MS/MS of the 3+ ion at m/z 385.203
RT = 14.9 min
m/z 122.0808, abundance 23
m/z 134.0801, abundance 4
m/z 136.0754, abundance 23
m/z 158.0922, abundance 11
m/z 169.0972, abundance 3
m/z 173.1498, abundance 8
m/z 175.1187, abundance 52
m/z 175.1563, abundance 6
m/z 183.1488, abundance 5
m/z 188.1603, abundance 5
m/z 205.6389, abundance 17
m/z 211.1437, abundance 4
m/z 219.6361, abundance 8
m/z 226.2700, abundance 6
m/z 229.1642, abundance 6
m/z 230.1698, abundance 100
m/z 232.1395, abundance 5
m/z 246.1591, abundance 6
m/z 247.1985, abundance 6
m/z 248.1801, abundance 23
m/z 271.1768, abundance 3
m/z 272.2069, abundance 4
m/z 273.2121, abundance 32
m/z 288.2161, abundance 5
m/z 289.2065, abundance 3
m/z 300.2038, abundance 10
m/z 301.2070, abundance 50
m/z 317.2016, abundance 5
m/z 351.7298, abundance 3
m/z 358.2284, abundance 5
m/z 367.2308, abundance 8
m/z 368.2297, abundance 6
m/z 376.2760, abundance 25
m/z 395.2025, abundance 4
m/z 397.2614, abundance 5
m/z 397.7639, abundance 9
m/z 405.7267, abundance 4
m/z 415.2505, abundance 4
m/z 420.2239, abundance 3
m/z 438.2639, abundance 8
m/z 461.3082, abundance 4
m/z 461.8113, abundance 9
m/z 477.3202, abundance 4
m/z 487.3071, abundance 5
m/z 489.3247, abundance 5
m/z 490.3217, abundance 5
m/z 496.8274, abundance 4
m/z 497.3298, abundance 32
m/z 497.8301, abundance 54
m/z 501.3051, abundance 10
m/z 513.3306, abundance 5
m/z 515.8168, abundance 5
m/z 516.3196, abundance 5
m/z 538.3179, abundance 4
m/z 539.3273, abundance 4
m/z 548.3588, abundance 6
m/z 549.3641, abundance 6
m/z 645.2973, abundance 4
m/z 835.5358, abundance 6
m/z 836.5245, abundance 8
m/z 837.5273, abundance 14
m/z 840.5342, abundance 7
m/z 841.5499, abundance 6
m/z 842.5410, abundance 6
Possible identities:
- (+229.16)-AHASYYGR - almost certain
Modifications: a TMT 6/10/11-plex tag on the N-terminus
Intensity explained: 40%
Bonds covered: 6 of 7
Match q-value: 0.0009
Fragment ions: {"y(1)": 175.1187, "y(2)": 232.1395, "y(3)": 395.2025, "y(5)": 645.2973, "b(1)": 301.2070, "b(2)": 438.2639, "b(2) 2+": 219.6361, "y(1)-NH3": 158.0922, "a(1)": 273.2121, "imm(Y)": 136.0754, "cleaved tag": 230.1698}

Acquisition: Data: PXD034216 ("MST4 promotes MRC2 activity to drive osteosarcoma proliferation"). Sample species: Homo sapiens. Conditions of this sample: strain: SaOS-2; material: osteosarcoma cells; tmt mix: MST4 overexpression and empty vector control, three replicates each. Peptides were produced with trypsin as the protease. How were the spectra acquired? On Orbitrap Fusion, using HCD.